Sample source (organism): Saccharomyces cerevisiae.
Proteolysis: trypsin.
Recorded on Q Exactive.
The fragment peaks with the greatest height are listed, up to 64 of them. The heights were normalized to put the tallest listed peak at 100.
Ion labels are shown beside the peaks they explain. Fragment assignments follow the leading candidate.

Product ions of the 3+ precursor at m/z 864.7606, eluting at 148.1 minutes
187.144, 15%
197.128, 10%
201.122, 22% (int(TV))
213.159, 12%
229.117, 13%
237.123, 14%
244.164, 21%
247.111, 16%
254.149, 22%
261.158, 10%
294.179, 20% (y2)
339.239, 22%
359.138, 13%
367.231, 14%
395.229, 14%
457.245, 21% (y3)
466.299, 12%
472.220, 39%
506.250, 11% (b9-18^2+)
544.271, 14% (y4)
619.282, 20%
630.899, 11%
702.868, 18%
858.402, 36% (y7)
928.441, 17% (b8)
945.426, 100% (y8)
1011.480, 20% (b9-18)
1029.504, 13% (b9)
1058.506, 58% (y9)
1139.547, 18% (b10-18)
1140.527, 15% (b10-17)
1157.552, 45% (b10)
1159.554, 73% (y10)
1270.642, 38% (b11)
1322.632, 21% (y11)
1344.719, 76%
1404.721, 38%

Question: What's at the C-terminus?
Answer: Lysine [K].

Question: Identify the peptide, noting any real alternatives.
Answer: FDQTVHSITQLYTLSENASYFK 99%